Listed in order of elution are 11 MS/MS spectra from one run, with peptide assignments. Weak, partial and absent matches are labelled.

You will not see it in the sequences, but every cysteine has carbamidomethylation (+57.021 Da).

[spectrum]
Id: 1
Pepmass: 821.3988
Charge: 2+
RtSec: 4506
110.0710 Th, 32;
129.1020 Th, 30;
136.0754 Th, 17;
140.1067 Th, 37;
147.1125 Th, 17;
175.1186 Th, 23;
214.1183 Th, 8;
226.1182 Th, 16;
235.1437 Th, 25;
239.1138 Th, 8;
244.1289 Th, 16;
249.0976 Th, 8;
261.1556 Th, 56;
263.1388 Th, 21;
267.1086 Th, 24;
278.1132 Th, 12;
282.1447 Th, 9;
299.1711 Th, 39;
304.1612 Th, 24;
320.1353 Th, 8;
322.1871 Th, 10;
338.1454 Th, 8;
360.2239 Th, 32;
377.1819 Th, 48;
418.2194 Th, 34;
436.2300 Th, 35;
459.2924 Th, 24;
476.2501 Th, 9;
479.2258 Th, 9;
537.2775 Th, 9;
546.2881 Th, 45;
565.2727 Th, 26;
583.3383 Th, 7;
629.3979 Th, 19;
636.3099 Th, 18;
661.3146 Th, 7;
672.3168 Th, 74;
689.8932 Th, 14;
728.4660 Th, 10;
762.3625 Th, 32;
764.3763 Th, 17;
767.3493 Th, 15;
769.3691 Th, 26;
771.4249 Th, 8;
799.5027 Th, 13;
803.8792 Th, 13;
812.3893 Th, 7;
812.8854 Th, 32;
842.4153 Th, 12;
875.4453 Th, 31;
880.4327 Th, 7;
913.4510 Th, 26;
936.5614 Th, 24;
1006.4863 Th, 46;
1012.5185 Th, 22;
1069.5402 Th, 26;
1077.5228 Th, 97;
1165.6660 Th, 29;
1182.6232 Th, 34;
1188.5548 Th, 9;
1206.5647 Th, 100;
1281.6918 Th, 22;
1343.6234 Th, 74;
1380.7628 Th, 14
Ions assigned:
175.1186 y1 +R
304.1612 y2 +E
546.2881 y4 +LE
661.3146 y5 +D
762.3625 y6 +T
875.4453 y7 +I
1006.4863 y8 +M
1077.5228 y9 +A
1206.5647 y10 +E
1343.6234 y11 +H
672.3168 y11^2
764.3763 y12^2 +K[Propionyl]
299.1711 b2 +NK[Propionyl]
436.2300 b3 +H
565.2727 b4 +E
636.3099 b5 +A
767.3493 b6 +M
880.4327 b7 +I
1188.5548 y10-H2O
282.1447 b2-NH3
418.2194 b3-H2O
537.2775 a4
812.3893 precursor-H2O^2
812.8854 precursor-NH3^2
239.1138 int HE-CO
249.0976 int HE-H2O
267.1086 int HE
320.1353 int HEA-H2O
322.1871 int K[Propionyl]H
338.1454 int HEA
110.0710 immonium H
What it could be:
1) NK[Propionyl]HEAMITDLEER, fairly confident
PTMs: propionylation on K2; Cleavages seen: 11 of 12

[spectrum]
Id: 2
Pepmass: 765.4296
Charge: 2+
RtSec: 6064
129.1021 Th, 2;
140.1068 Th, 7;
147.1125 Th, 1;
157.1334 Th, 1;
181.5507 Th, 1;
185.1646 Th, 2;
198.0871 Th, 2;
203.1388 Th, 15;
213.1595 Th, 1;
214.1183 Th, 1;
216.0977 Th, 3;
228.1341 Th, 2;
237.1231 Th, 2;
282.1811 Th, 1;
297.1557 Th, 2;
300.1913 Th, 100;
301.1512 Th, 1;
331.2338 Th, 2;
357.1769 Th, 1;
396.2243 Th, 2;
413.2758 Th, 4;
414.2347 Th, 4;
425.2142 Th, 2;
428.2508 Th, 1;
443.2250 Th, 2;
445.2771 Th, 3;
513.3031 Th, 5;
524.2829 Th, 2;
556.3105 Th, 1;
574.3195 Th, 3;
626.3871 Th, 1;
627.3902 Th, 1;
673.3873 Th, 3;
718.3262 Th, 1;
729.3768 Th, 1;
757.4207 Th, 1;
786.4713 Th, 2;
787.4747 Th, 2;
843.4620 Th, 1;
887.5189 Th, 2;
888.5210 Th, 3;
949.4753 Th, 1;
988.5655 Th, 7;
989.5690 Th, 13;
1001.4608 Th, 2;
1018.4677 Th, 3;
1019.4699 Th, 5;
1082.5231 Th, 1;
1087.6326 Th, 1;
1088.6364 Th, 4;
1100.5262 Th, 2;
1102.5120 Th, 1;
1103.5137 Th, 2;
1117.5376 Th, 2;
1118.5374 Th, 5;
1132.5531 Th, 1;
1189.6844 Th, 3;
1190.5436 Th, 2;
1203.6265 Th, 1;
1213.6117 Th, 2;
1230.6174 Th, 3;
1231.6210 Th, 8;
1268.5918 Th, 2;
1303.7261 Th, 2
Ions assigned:
147.1125 y1 +K
331.2338 y2 +K[Propionyl]
445.2771 y3 +N
574.3195 y4 +E
673.3873 y5 +V
786.4713 y6 +L
887.5189 y7 +T
988.5655 y8 +T
1087.6326 y9 +V
228.1341 b3 +AGV
443.2250 b5 +NT
129.1021 y1-H2O
428.2508 y3-NH3
556.3105 y4-H2O
425.2142 b5-H2O
524.2829 b6-H2O
What it could be:
1) AGVNTVTTLVENK[Propionyl]K, tentative

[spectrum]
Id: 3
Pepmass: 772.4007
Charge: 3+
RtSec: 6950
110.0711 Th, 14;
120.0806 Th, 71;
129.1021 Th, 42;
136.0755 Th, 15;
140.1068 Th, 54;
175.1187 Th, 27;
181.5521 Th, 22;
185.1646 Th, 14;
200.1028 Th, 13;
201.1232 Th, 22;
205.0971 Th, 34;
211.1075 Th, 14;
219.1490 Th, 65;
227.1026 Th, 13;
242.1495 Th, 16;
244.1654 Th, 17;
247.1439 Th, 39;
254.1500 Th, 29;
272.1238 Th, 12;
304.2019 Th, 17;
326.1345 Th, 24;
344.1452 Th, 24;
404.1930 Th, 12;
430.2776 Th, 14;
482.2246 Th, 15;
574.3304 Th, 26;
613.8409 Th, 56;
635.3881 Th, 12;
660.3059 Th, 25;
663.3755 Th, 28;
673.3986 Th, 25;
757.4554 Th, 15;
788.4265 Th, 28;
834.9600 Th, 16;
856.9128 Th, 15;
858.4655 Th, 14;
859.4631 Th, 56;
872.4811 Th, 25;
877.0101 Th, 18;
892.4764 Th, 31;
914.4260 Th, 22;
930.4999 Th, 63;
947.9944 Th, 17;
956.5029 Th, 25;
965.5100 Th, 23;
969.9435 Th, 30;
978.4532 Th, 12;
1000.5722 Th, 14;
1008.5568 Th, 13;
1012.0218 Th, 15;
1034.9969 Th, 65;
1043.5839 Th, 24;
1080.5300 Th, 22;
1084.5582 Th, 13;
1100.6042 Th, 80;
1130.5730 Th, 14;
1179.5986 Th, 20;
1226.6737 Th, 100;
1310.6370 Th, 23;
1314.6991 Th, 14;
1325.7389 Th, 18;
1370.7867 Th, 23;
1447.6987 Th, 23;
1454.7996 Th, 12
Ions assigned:
175.1187 y1 +R
430.2776 y3 +K[Propionyl]A
757.4554 y6 +LVD
872.4811 y7 +D
1000.5722 y8 +K
1226.6737 y10 +PE
613.8409 y10^2
1325.7389 y11 +V
663.3755 y11^2
834.9600 y14^2 +TIE
892.4764 y15^2 +D
956.5029 y16^2 +Q
1084.5582 y19^2 +GAQ
205.0971 b2 +FG
404.1930 b4 +AQ
947.9944 y16-NH3^2
1012.0218 y17-NH3^2
120.0806 immonium F
What it could be:
1) FGAQQDTIEVPEKDLVDK[Propionyl]AR, leaning

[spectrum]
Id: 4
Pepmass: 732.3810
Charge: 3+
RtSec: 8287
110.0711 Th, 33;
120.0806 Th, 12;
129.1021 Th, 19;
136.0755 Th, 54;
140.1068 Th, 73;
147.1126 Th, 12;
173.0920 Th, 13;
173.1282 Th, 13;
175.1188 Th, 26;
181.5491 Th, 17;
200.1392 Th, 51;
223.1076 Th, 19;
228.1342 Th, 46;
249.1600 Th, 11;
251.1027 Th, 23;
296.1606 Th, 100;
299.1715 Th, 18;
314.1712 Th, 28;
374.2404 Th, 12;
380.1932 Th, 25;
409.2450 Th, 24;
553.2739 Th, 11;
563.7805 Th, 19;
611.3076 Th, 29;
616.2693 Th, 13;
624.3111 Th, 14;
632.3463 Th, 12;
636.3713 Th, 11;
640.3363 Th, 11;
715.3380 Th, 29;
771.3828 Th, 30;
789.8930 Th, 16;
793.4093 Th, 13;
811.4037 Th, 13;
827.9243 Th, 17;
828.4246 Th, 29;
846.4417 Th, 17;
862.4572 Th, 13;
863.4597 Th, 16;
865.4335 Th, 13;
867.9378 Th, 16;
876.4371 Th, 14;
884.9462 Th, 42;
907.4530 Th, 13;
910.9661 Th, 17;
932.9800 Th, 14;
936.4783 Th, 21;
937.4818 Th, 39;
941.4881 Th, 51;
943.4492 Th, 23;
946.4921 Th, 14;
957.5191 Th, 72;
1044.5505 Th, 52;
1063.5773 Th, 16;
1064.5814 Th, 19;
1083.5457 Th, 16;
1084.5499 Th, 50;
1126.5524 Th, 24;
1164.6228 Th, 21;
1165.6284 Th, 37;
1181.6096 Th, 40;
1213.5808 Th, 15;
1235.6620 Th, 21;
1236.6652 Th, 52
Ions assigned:
175.1188 y1 +R
957.5191 y8
1044.5505 y9 +S
1181.6096 y10 +H
771.3828 y13^2 +SCI
827.9243 y14^2 +L
884.9462 y15^2 +N
941.4881 y16^2 +L
314.1712 b2 +EK[Propionyl]
876.4371 y15-NH3^2
932.9800 y16-NH3^2
296.1606 b2-H2O
409.2450 b3-H2O
636.3713 b5-H2O
110.0711 immonium H
828.4246 y14^2+i
What it could be:
1) EK[Propionyl]LNLSCIHSPVVNELMR, tentative

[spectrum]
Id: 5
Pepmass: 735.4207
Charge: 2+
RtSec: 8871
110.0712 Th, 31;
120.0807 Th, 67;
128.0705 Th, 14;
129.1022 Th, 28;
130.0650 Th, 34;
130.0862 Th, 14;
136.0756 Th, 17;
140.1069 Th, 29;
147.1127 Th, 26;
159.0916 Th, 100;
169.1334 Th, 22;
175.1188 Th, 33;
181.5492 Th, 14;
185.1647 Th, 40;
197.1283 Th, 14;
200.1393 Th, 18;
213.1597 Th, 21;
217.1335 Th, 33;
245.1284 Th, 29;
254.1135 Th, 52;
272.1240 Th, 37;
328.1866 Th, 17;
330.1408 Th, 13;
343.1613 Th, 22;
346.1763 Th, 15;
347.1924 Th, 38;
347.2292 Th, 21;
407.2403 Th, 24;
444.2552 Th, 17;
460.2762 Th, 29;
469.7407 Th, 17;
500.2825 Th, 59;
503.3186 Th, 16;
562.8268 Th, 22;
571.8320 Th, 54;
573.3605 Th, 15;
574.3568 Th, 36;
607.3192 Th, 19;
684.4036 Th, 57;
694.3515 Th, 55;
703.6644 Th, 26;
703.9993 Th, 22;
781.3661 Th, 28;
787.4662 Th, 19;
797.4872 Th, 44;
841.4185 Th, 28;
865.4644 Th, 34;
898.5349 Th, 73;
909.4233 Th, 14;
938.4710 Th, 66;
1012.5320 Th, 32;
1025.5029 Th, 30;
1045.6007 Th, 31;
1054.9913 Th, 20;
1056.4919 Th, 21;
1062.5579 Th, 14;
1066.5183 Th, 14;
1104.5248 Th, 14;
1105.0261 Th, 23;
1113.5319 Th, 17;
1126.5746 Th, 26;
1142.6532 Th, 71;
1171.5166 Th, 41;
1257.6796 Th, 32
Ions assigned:
175.1188 y1 +R
500.2825 y4 +PLD
684.4036 y5 +K[Propionyl]
797.4872 y6 +I
898.5349 y7 +T
1045.6007 y8 +F
1142.6532 y9 +P
571.8320 y9^2
1257.6796 y10 +D
213.1597 b2 +VL
328.1866 b3 +D
562.8268 y9-H2O^2
185.1647 a2
346.1763 int PFT
120.0807 immonium F
What it could be:
1) VLDPFTIK[Propionyl]PLDR, fairly confident
PTMs: propionylation on K8; Cleavages seen: 8 of 11

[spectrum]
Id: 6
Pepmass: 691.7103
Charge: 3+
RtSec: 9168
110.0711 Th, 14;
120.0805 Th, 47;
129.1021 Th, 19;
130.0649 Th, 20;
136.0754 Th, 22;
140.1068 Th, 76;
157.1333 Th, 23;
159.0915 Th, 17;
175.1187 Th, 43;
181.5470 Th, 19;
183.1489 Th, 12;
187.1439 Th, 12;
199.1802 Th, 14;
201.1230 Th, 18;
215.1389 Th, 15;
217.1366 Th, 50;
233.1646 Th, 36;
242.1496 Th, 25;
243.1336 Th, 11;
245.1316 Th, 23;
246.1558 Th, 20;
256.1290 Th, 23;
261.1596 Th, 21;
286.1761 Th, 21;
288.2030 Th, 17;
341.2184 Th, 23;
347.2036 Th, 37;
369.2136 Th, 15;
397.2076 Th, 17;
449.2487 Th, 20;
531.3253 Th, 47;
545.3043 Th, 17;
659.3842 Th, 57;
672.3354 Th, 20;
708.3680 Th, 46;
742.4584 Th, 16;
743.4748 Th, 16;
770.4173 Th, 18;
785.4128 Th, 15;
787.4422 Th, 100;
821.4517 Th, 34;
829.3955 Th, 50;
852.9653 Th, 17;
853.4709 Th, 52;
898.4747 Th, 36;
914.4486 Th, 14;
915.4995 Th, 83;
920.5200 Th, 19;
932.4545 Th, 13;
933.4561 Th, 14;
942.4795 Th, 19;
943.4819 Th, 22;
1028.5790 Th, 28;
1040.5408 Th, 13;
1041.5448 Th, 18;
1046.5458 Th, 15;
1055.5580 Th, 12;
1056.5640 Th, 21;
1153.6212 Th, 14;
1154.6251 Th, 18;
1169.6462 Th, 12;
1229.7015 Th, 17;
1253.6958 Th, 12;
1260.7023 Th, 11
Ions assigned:
175.1187 y1 +R
246.1558 y2 +A
347.2036 y3 +T
531.3253 y4 +K[Propionyl]
659.3842 y5 +Q
787.4422 y6 +Q
915.4995 y7 +Q
1028.5790 y8 +L
245.1316 b2 +ML
932.4545 b7
770.4173 y6-NH3
898.4747 y7-NH3
449.2487 y7-H2O^2
914.4486 b7-H2O
217.1366 a2
159.0915 immonium W
933.4561 b7+i
What it could be:
1) MLETK[Propionyl]WSLLQQQK[Propionyl]TAR, fairly confident
PTMs: propionylation on K5 and propionylation on K13; Cleavages seen: 10 of 15

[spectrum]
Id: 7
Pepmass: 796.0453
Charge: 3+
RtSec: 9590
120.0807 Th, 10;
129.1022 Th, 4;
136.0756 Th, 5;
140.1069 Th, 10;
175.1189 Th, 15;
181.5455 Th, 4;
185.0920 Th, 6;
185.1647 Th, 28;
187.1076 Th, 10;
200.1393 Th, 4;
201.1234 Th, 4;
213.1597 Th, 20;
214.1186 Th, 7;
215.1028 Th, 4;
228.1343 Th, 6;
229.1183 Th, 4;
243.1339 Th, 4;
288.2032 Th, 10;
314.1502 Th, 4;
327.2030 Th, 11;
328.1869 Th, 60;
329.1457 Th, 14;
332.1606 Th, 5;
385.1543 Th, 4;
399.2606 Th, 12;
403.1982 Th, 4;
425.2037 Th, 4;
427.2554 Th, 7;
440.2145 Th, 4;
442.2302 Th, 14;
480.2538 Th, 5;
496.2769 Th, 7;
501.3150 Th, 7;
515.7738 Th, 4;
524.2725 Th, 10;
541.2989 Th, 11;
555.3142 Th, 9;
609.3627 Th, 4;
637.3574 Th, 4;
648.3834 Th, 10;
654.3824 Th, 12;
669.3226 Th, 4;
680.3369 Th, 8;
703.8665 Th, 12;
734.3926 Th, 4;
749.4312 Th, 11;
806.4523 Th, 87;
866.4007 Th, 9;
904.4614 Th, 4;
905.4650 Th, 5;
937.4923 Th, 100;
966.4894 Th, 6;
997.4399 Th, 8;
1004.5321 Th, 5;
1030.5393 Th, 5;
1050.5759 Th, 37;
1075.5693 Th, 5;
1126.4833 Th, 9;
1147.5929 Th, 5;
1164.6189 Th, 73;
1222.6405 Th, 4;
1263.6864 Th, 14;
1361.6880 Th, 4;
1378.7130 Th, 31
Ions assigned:
175.1189 y1 +R
680.3369 y6
866.4007 y8 +AD
997.4399 y9 +M
1126.4833 y10 +E
734.3926 b5
480.2538 b8^2 +PGA
1030.5393 b9 +A
515.7738 b9^2
332.1606 y6-NH3^2
120.0807 immonium F
136.0756 immonium Y
What it could be:
1) FMK[Propionyl]SK[Propionyl]PGAAMVEMADGYAVDR, doubtful

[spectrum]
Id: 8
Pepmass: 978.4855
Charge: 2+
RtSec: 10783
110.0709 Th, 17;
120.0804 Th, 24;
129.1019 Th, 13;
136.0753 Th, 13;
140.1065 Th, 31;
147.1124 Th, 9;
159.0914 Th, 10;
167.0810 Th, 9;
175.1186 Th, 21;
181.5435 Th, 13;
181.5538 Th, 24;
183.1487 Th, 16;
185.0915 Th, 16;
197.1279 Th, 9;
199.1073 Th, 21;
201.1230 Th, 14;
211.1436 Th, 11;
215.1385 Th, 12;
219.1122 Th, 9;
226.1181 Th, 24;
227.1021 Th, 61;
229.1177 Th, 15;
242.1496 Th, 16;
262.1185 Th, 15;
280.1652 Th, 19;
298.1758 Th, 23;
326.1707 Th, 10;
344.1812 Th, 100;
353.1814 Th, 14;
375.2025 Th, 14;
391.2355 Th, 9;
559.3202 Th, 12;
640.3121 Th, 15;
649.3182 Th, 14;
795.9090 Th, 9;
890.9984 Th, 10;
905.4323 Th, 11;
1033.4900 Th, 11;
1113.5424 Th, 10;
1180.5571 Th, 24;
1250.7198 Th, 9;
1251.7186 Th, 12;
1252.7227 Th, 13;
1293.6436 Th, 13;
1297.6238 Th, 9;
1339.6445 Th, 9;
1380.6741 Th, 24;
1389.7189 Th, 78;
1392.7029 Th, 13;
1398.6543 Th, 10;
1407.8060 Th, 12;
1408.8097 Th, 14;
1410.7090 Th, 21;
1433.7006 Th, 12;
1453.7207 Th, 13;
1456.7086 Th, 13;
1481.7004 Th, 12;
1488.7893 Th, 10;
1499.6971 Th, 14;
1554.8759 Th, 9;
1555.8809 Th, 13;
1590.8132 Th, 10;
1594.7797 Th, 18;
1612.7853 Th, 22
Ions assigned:
344.1812 y3 +PEV
1456.7086 y12
1398.6543 b12
1499.6971 b13 +T
1612.7853 b14 +I
229.1177 y2-H2O
326.1707 y3-H2O
1481.7004 b13-H2O
1594.7797 b14-H2O
280.1652 int PSI-H2O
298.1758 int PSI
110.0709 immonium H
What it could be:
1) MAPSIMK[Propionyl]SLMDHTIPEV, doubtful

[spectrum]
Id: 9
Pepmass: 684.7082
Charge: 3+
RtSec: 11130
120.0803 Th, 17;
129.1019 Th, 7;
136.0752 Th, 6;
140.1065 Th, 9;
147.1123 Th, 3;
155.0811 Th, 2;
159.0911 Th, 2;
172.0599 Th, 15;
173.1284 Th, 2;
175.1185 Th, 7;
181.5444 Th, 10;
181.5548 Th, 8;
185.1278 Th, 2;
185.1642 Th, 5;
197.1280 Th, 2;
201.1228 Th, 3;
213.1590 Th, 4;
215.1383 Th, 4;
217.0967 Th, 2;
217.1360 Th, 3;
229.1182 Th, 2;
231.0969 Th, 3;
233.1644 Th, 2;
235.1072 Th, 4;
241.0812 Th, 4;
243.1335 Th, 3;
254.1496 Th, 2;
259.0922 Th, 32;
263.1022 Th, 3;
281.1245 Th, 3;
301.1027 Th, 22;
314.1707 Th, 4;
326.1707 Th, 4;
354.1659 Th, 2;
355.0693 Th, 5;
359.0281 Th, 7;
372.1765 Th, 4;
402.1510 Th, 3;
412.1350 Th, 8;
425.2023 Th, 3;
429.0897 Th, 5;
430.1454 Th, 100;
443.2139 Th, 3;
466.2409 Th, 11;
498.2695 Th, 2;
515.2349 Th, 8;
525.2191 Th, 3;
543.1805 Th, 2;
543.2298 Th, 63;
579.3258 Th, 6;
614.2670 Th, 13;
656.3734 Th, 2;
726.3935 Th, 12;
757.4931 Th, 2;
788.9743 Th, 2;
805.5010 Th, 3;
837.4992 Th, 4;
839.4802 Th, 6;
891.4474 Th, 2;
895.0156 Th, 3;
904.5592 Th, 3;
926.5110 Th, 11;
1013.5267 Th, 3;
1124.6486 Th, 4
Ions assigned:
175.1185 y1 +R
466.2409 y4 +GSF
579.3258 y5 +L
726.3935 y6 +F
839.4802 y7 +I
926.5110 y8 +S
213.1590 b2 +VL
1013.5267 b9
185.1642 a2
120.0803 immonium F
What it could be:
1) VLDSK[Propionyl]TAQNLSIFLGSFR, tentative

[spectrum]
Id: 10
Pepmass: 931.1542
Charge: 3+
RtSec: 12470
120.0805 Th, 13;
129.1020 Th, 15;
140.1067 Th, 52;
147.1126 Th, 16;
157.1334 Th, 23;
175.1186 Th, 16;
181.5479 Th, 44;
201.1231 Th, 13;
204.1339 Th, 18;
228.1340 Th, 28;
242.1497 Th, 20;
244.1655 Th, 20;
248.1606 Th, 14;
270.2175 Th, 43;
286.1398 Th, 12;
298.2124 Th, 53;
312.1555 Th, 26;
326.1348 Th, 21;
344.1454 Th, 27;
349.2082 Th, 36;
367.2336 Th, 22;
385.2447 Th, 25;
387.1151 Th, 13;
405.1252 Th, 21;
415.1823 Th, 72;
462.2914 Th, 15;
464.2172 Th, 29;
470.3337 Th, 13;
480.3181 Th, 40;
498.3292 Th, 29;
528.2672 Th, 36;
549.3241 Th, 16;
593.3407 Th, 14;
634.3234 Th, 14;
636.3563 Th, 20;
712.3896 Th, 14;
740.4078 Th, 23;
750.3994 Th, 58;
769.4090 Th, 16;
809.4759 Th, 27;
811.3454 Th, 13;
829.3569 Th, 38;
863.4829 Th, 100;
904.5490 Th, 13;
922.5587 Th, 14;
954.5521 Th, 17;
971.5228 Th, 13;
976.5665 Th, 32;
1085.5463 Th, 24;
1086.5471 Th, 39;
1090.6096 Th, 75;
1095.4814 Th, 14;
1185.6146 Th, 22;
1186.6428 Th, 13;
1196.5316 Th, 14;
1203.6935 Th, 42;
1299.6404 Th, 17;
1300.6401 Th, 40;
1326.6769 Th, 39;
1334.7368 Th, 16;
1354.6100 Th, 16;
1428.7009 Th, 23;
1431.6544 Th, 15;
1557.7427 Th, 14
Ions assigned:
147.1126 y1 +K
248.1606 y2 +T
349.2082 y3 +T
462.2914 y4 +I
549.3241 y5 +S
636.3563 y6 +S
750.3994 y7 +N
863.4829 y8 +I
976.5665 y9 +I
1090.6096 y10 +N
1203.6935 y11 +L
1334.7368 y12 +M
298.2124 b2 +K[Propionyl]I
385.2447 b3 +S
498.3292 b4 +I
809.4759 b7 +PVD
922.5587 b8 +I
1326.6769 b12
129.1020 y1-H2O
593.3407 y11-H2O^2
367.2336 b3-H2O
480.3181 b4-H2O
904.5490 b8-H2O
157.1334 a1
270.2175 a2
470.3337 a4
201.1231 int IS
228.1340 int LN
312.1555 int PVD
405.1252 int SDSD
What it could be:
1) K[Propionyl]ISIPVDISDSDMMLNIINSSITTK, fairly confident
PTMs: propionylation on K1; Cleavages seen: 18 of 24

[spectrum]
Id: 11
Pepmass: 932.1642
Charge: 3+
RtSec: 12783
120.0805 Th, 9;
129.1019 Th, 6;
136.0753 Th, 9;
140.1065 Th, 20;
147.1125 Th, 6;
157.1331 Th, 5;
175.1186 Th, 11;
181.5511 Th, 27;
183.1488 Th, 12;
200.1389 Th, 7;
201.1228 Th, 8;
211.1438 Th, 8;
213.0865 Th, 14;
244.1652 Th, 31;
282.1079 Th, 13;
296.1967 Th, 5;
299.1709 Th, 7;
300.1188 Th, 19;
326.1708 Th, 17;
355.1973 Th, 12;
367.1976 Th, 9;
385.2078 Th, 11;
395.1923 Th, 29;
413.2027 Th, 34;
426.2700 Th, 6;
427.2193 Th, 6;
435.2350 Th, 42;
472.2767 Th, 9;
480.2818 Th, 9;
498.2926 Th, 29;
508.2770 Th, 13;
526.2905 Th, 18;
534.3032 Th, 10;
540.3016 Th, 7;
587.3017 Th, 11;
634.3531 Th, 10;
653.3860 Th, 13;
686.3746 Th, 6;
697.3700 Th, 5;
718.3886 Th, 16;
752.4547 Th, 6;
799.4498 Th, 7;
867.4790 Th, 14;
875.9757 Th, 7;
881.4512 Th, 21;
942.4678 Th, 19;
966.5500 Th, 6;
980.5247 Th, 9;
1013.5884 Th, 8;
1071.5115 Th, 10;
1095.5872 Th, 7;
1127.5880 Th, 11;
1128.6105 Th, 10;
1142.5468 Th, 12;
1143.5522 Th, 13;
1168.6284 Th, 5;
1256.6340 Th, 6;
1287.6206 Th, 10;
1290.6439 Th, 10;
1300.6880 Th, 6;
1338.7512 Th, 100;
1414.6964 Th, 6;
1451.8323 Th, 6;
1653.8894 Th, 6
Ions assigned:
175.1186 y1 +R
435.2350 y3 +PY
534.3032 y4 +V
697.3700 y5 +Y
942.4678 y8 +GST
1071.5115 y9 +E
1142.5468 y10 +A
1168.6284 b11
634.3531 b12^2 +V
355.1973 b6-NH3^2
200.1389 a2
385.2078 int ALAE
472.2767 int K[Propionyl]SLS
136.0753 immonium Y
1143.5522 y10+i
What it could be:
1) NINK[Propionyl]SLSALGNVISALAEGSTYVPYR at M+1, tentative

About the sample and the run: Species listed for the study: Escherichia coli and Homo sapiens. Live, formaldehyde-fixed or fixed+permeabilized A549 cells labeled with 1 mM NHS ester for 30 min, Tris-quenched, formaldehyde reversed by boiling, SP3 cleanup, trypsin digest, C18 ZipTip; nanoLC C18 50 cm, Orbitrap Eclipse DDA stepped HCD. Conditions of this sample: strain: A549; material: cells; treatment: 4% formaldehyde fixation; dose: 1 mM labeling reagent; time: 30 min labeling; medium: Ham's F-12K with 10% FBS. Proteins were subjected to digestion with trypsin. Which instrument and fragmentation? Orbitrap Eclipse and HCD.